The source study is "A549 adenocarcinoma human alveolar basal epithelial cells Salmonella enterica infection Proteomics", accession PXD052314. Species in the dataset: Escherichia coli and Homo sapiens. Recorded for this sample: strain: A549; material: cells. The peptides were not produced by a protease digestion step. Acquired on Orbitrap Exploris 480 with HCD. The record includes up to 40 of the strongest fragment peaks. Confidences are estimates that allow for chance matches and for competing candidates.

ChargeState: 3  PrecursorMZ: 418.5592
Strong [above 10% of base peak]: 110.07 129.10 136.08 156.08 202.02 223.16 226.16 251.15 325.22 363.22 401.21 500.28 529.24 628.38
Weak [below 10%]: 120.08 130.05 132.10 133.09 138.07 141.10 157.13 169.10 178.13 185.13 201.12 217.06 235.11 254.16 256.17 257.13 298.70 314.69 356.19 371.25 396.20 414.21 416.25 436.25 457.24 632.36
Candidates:
  HIYDPKVPRE (99%)
PTMs: none | Calculated mass: 1252.6564 Da | Cleavages seen: 6 of 9 | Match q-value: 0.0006 | From protein: UDP-glucose 6-dehydrogenase (UGDH, O60701) | Stretches of unproven order: H1-I2, P8-E10
Identified fragments: 401.21: y3 +PRE | 500.28: y4 +V | 628.38: y5 +K | 314.69: y5²⁺ | 363.22: y6²⁺ +P | 251.15: b2 +HI | 414.21: b3 +Y | 529.24: b4 +D | 130.05: y1-H2O | 396.20: b3-H2O | 223.16: a2 | 226.16: internal PK | 254.16: internal PR | 325.22: internal PKV | 110.07: immonium H | 136.08: immonium Y